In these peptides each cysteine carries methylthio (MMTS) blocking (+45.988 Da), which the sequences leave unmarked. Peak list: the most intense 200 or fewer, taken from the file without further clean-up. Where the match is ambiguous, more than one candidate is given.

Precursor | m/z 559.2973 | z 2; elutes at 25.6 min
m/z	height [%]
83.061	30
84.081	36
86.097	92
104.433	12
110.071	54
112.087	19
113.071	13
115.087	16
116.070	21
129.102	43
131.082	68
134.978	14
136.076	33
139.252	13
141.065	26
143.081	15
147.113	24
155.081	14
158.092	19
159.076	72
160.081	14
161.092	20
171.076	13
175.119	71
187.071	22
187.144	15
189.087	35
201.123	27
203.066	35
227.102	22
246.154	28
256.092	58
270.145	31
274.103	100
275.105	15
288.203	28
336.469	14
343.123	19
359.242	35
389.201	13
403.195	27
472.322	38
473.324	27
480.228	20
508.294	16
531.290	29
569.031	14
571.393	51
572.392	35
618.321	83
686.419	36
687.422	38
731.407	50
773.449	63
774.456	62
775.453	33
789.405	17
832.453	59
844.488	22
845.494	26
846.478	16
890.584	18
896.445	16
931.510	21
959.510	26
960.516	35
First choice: ASDASDVIIAR - confident
Modified residues: none; Elemental formula: C46H80N14O18; Theoretical neutral mass: 1116.5775 Da; Intensity explained: 49%; Backbone bonds with an ion: 9 of 10; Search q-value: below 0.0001; Protein: LOW QUALITY PROTEIN: twitchin-like (LOC103512392, A0A3Q0IZK0); Location: 5910-5920; Species: Diaphorina citri; Measured neutral mass: 1116.580 Da; Residues the ladder does not order: A1-S2
Peak labels:
- y1, 175.119
- y2, 246.154
- y3, 359.242
- y4, 472.322
- y5, 571.393
- y6, 686.419
- y7, 773.449
- y8, 844.488
- y9, 959.510
- b2, 159.076
- b3, 274.103
- y1-NH3, 158.092
- b2-H2O, 141.065
- b3-H2O, 256.092
- a2, 131.082
- internal DA, 187.071
- internal SD, 203.066
- imm. L/I, 86.097
- imm. R-NH3, 112.087
- b2 M+1, 160.081
- b3 M+1, 275.105
- y5 M+1, 572.392
- y7 M+1, 774.456
- y7 M+2, 775.453

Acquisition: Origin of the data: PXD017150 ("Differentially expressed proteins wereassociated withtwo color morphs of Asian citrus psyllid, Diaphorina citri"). Sample: Diaphorina citri. The protease here was trypsin. Instrument: Q Exactive.